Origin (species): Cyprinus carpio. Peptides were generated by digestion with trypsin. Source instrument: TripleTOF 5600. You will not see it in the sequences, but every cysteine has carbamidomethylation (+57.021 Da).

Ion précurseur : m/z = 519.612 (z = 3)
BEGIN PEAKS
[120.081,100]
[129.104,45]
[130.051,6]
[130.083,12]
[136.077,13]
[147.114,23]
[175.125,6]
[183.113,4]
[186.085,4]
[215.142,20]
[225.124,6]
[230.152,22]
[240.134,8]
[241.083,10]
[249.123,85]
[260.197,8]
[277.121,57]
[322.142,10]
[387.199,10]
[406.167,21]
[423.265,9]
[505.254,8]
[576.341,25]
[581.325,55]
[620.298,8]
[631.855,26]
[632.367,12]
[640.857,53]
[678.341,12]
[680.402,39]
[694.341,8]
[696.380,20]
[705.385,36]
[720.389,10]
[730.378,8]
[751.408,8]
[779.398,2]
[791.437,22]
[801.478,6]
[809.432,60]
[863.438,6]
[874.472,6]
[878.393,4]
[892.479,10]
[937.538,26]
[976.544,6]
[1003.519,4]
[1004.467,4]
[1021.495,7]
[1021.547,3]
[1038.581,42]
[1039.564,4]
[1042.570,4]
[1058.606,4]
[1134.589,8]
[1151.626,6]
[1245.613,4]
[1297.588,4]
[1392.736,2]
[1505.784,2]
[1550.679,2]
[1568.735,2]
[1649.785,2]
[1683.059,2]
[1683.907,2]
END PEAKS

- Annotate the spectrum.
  [(147.11, "y1"), (260.20, "y2"), (423.27, "y3"), (581.33, "y5"), (680.40, "y6"), (809.43, "y7"), (937.54, "y8"), (1038.58, "y9"), (576.34, "y10^2+"), (640.86, "y11^2+"), (705.39, "y12^2+"), (277.12, "b2"), (406.17, "b3"), (620.30, "b5"), (1134.59, "b10"), (129.10, "y1-H2O"), (791.44, "y7-H2O"), (1021.55, "y9-NH3"), (631.86, "y11-H2O^2+"), (1392.74, "y12-NH3"), (696.38, "y12-H2O^2+"), (730.38, "b6-H2O"), (249.12, "a2"), (215.14, "int IT"), (230.15, "int TK"), (322.14, "int SAY"), (120.08, "imm. F"), (136.08, "imm. Y")]

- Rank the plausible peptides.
  FEEITKEVSAYIK (99%)

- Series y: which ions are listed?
  y1, y2, y3, y5, y6, y7, y8, y9, y10, y11 and y12.